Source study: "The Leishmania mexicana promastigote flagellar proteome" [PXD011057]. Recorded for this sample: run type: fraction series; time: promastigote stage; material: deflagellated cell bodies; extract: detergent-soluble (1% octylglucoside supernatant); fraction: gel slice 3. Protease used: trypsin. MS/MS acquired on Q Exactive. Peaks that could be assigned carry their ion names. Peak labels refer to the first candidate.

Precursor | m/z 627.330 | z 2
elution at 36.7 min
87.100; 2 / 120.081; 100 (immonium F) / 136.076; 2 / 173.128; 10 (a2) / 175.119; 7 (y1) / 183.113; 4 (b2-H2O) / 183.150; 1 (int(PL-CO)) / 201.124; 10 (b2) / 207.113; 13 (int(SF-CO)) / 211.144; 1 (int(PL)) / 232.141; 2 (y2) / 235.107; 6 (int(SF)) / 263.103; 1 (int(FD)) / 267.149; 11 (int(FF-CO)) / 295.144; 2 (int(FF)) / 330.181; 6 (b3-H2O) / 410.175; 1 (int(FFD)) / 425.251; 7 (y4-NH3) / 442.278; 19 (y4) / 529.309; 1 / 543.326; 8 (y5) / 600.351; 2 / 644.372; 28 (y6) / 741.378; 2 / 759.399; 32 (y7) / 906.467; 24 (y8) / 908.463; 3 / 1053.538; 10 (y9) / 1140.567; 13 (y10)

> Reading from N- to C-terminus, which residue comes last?
It is arginine (R).

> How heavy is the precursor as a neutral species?
1252.645 Da; that is (m/z − 1.00728) times 2.

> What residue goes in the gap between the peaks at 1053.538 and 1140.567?
Gap 87.029: serine (S), residue mass 87.032.

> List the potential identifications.
ISFFDTTPLGR - 99%

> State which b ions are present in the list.
b2.

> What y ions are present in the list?
y1, y2, y4, y5, y6, y7, y8, y9 and y10.

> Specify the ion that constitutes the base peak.
That's immonium F at m/z 120.081, in other words the immonium ion of phenylalanine.

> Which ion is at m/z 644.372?
m/z 644.372 represents y6, namely the last 6 residues (TTPLGR), charge 1+.